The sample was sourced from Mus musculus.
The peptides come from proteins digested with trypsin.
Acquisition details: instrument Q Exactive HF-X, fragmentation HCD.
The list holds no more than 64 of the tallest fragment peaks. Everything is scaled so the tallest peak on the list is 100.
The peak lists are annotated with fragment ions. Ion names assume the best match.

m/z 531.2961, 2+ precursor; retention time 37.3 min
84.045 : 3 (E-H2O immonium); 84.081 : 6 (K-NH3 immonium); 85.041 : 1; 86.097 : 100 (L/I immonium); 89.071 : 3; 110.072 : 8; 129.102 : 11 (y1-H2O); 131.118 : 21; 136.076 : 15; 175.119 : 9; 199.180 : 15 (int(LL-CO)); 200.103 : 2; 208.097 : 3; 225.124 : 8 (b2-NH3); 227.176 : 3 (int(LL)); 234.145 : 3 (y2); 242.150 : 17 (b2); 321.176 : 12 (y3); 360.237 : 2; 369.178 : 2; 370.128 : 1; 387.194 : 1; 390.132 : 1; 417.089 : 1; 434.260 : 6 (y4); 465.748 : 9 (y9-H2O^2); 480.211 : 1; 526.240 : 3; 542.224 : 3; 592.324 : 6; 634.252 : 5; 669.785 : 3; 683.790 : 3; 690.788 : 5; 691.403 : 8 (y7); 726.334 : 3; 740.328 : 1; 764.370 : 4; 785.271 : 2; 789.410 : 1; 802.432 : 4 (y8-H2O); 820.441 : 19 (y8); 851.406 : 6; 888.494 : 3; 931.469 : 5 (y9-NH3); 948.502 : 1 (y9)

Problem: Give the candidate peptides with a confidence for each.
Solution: LQEGSLLSSK - 0.99

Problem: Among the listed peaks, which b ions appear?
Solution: b2.

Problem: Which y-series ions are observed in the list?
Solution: y2, y3, y4, y7, y8 and y9.